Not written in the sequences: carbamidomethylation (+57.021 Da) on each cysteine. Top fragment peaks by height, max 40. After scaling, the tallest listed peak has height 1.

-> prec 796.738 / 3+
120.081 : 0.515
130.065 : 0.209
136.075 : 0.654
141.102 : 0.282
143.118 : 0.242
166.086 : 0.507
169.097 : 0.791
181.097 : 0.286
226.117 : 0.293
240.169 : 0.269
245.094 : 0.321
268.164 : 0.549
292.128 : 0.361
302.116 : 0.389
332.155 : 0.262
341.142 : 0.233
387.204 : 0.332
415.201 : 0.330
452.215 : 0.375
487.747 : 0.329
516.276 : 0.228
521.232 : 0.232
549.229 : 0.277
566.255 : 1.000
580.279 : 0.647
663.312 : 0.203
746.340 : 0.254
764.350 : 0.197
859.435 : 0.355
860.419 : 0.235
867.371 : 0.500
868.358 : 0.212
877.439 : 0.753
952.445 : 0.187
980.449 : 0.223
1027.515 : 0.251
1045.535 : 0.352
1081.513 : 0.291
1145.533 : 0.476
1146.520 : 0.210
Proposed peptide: YQSQGVTLPAVVPAGPENPM[Oxidation]GLF
Conf.: 0.85
Competing matches: none found
PTMs: oxidation on M20; Chemical formula: C108H166N26O33S; Calculated monoisotopic mass: 2387.1831 Da; Cleavages seen: 8 of 22; Precursor neutral mass: 2387.192 Da; Specificity: one end was not made by the enzyme
Explained peaks:
120.081: Imm-F
136.075: Imm-Y
166.086: y(1)+
226.117: int PAG
268.164: int PAV
292.128: b(2)+
302.116: int PM[Oxidation]G
341.142: int PEN
415.201: int PM[Oxidation]GL
452.215: int PAGPE
566.255: int PAGPEN
580.279: y(5)+
663.312: b(6)+
746.340: b(7)-H2O+
764.350: b(7)+
859.435: b(8)-H2O+
860.419: b(8)-NH3+
877.439: b(8)+
1027.515: b(10)-H2O+
1045.535: b(10)+
1145.533: y(11)+

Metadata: Proteolysis: trypsin. The mass spectrometer used was Q Exactive, with HCD as the fragmentation method.